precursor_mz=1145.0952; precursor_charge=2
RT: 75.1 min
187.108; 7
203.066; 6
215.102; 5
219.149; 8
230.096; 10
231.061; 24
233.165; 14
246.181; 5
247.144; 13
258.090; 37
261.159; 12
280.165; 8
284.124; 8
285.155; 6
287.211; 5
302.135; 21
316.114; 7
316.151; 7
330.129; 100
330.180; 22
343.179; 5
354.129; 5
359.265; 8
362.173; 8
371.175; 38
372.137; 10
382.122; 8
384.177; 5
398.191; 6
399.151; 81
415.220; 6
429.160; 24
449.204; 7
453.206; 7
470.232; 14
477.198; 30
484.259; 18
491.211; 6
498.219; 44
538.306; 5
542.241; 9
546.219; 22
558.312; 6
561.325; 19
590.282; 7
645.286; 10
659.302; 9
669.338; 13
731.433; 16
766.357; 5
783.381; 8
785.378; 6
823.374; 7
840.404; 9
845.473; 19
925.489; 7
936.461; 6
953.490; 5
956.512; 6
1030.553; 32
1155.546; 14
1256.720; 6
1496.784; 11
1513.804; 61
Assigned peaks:
246.181 → y(2) +VK
359.265 → y(3) +L
561.325 → y(5) +SD
731.433 → y(7) +GI
845.473 → y(8) +N
1030.553 → y(10) +GQ
1256.720 → y(12) +IL
1513.804 → y(14) +PC[Carbamidomethyl]
231.061 → b(2) +DD
330.129 → b(3) +V
477.198 → b(4) +F
590.282 → b(5) +L
956.512 → y(9)-NH3
1496.784 → y(14)-NH3
659.302 → b(6)-H2O
203.066 → a(2)
302.135 → a(3)
449.204 → a(4)
285.155 → internal NGI
316.151 → internal ISD
362.173 → internal DVF
371.175 → internal PC[Carbamidomethyl]I
415.220 → internal SDLV
484.259 → internal PC[Carbamidomethyl]IL
669.338 → internal PC[Carbamidomethyl]ILGQ
Call: DDVFLSVPC[Carbamidomethyl]ILGQNGISDLVK
How sure: very high, 99%
Elemental formula: C101H165N25O33S
Explained intensity: 50%
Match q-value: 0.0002
Organism: Homo sapiens
Observed mass: 2288.176 Da

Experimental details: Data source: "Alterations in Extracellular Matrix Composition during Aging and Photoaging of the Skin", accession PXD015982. The material is from Homo sapiens. Recorded for this sample: material: skin, forearm (sun-exposed); extract: cellular fraction (NaCl/CHAPS). Proteins were proteolysed with trypsin. Spectrometer: LTQ Orbitrap Velos.